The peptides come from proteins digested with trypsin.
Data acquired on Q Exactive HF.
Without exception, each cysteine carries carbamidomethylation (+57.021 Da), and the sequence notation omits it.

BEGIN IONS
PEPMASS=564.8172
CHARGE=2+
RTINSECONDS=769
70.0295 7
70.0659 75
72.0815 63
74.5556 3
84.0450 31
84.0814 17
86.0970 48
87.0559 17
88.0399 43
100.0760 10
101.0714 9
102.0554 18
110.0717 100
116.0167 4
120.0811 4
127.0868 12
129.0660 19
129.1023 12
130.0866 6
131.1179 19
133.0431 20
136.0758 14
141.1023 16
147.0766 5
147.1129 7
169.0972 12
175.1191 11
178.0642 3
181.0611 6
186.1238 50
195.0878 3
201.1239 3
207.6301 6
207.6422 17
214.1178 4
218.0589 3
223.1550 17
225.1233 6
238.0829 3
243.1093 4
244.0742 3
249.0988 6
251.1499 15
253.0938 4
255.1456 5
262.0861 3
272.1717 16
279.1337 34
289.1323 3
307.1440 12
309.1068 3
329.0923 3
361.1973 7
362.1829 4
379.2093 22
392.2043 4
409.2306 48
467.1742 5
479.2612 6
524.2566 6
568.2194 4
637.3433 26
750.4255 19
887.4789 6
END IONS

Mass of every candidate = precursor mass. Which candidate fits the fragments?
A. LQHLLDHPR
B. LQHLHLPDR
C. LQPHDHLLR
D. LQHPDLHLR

Option A, LQHLLDHPR. b and y ions matched to peaks: 8 for A, 5 for B, 2 for C and 4 for D.

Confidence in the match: 99%
Annotation: 175.1191 y1+ +R | 272.1717 y2+ +P | 409.2306 y3+ +H | 524.2566 y4+ +D | 637.3433 y5+ +L | 750.4255 y6+ +L | 887.4789 y7+ +H | 379.2093 b3+ +LQH | 255.1456 y2-NH3+ | 392.2043 y3-NH3+ | 225.1233 b2-NH3+ | 361.1973 b3-H2O+ | 362.1829 b3-NH3+ | 223.1550 int HL-CO | 251.1499 int HL | 253.0938 int DH | 479.2612 int HLLD | 70.0659 immonium P | 84.0450 immonium Q-NH3 | 86.0970 immonium L/I | 88.0399 immonium D | 101.0714 immonium Q | 110.0717 immonium H